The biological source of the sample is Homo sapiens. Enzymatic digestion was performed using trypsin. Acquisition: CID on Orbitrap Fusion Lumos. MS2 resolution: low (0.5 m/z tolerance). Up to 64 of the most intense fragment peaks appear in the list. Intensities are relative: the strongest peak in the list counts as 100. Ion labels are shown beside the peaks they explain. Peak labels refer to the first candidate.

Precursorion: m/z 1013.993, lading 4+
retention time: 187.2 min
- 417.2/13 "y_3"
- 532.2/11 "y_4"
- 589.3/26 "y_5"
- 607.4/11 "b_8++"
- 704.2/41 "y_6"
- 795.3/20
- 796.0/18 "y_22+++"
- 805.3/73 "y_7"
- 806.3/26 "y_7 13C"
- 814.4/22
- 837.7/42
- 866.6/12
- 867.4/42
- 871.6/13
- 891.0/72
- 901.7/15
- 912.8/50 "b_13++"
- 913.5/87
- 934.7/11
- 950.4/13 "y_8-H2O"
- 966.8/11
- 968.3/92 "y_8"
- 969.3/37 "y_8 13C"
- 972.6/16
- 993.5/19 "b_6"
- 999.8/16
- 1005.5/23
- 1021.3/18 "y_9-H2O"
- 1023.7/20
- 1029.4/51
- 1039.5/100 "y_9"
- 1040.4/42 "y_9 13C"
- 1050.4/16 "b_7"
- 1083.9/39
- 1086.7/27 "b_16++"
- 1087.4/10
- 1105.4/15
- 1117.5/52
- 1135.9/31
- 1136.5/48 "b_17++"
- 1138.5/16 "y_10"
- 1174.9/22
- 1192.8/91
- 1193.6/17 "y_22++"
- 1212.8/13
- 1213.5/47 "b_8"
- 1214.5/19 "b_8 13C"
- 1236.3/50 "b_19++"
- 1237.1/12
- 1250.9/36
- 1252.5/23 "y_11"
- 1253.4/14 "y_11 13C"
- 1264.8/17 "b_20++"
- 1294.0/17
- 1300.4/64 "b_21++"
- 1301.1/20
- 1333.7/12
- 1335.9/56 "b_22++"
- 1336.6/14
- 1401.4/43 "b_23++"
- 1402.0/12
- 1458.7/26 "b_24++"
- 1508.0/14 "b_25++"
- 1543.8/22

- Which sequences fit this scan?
  1. [TMT6plex]-QFC[Carbamidomethyl]QTVGYPC[Carbamidomethyl]VVRPSYVLSGAAMNVAYTDGDLER, probability 0.99

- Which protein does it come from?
  Multifunctional protein CAD (CAD, P27708), residues 1076 to 1109.